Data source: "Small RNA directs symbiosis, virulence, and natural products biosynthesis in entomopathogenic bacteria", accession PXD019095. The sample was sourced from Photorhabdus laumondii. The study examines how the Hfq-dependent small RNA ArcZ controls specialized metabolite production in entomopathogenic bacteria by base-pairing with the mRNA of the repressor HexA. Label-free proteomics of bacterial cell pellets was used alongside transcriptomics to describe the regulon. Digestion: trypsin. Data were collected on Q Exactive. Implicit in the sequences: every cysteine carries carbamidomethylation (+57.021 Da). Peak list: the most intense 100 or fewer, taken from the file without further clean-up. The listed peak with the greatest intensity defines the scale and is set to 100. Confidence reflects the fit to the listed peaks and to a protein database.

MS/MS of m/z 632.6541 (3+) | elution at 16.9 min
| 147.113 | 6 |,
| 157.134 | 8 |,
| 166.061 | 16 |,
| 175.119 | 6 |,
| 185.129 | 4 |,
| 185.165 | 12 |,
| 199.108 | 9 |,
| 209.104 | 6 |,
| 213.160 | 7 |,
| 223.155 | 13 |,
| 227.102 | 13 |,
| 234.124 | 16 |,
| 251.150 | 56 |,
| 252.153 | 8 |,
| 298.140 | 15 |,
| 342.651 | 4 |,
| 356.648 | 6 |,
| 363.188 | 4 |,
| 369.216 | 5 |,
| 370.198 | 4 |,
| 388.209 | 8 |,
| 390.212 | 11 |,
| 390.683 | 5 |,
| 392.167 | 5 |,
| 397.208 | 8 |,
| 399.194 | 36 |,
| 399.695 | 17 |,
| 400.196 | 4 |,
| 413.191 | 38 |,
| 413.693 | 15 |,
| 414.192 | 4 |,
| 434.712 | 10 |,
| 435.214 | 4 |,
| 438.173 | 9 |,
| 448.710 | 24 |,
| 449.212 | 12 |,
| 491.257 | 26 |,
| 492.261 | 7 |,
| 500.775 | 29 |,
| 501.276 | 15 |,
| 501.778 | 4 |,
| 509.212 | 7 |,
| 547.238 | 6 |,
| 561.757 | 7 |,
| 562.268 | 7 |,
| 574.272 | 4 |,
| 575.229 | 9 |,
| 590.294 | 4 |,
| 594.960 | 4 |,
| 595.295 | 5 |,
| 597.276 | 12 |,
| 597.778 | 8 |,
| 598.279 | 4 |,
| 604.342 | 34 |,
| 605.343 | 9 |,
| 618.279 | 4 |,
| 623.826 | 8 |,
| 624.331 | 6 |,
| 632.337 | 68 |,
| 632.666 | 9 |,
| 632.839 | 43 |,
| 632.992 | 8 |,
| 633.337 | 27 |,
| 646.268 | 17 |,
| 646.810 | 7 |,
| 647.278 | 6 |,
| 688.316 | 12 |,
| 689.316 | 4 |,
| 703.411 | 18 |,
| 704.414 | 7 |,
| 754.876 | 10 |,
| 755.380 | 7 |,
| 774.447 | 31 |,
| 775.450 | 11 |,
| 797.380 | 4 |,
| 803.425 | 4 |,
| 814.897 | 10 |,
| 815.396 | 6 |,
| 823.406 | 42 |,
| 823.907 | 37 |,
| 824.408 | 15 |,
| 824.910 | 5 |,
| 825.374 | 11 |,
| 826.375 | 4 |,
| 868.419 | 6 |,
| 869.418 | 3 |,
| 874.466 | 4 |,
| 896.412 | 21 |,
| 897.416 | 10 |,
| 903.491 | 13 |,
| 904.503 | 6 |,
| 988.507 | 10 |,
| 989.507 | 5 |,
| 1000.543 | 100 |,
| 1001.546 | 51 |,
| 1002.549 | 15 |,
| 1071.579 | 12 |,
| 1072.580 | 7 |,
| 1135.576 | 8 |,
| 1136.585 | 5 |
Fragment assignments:
175.119 y1+
390.212 y4+
491.257 y5+
604.342 y6+
703.411 y7+
774.447 y8+
903.491 y9+
1000.543 y10+
500.775 y10++
1071.579 y11+
754.876 y15++
823.406 y16++
594.960 y17+++
251.150 b2+
388.209 b3+
574.272 b5+
688.316 b6+
825.374 b7+
413.191 b7++
896.412 b8+
448.710 b8++
561.757 b10++
597.276 b11++
646.810 b12++
814.897 y16-NH3++
370.198 b3-H2O+
223.155 a2+
797.380 a7+
868.419 a8+
185.165 internal VI-CO
199.108 internal PE-CO
209.104 internal HA
213.160 internal VI
227.102 internal PE
298.140 internal APE
397.208 internal PEAV
438.173 internal HAN[Deamidated]N
252.153 b2+ 13C
413.693 b7++ 13C
414.192 b7++ 13C2
449.212 b8++ 13C
492.261 y5+ 13C
501.276 y10++ 13C
501.778 y10++ 13C2
562.268 b10++ 13C
595.295 y17+++ 13C
597.778 b11++ 13C
598.279 b11++ 13C2
605.343 y6+ 13C
689.316 b6+ 13C
704.414 y7+ 13C
755.380 y15++ 13C
775.450 y8+ 13C
815.396 y16-NH3++ 13C
823.907 y16++ 13C
824.408 y16++ 13C2
824.910 y16++ 13C3
826.375 b7+ 13C
869.418 a8+ 13C
897.416 b8+ 13C
904.503 y9+ 13C
1001.546 y10+ 13C
1002.549 y10+ 13C2
1072.580 y11+ 13C
Matches:
* LHHAN[Deamidated]NHAPEAVITGASR: 85%
* LHHANN[Deamidated]HAPEAVITGASR: 15%
Too few site-determining ions to place the modification firmly.
Modifications: deamidation on N5
Chemical formula: C80H126N28O26
Calculated mass: 1894.9398 Da
Matched intensity: 70%
Source protein: Tol-Pal system protein TolQ (tolQ, A0A6L9JEY7)
Protein positions: 93-110
Protein's organism: Photorhabdus laumondii
Order not shown by the fragments: A4-N5, G15-S17